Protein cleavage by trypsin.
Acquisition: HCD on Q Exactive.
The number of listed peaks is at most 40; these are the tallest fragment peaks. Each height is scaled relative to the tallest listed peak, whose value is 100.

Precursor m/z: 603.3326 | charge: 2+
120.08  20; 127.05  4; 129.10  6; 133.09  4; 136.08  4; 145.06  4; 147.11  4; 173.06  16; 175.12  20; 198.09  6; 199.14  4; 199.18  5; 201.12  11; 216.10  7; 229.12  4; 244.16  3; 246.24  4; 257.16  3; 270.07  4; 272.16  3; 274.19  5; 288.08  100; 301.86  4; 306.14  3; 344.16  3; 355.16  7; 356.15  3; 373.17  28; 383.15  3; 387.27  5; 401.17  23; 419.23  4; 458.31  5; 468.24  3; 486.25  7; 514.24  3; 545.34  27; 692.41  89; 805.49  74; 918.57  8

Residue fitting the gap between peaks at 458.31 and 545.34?
Observed 87.03, residue mass 87.03, matched to serine (S).

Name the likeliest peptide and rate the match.
N[+0.9840]GDIIFSALVR, 98%

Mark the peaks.
120.08 = imm. F; 145.06 = a2; 173.06 = b2; 175.12 = y1; 201.12 = internal DI-CO; 229.12 = internal DI; 257.16 = y2-NH3; 270.07 = b3-H2O; 272.16 = internal SAL; 274.19 = y2; 288.08 = b3; 306.14 = internal FSA; 373.17 = a4; 383.15 = b4-H2O; 387.27 = y3; 401.17 = b4; 419.23 = internal IFSA; 458.31 = y4; 486.25 = a5; 514.24 = b5; 545.34 = y5; 692.41 = y6; 805.49 = y7; 918.57 = y8

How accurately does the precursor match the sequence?
Expected m/z 603.3299; deviation +4.5 ppm.

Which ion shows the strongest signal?
m/z 288.08 is due to b3, that is, the first 3 residues (NGD), charge 1+.

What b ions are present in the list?
b2, b3, b4 and b5.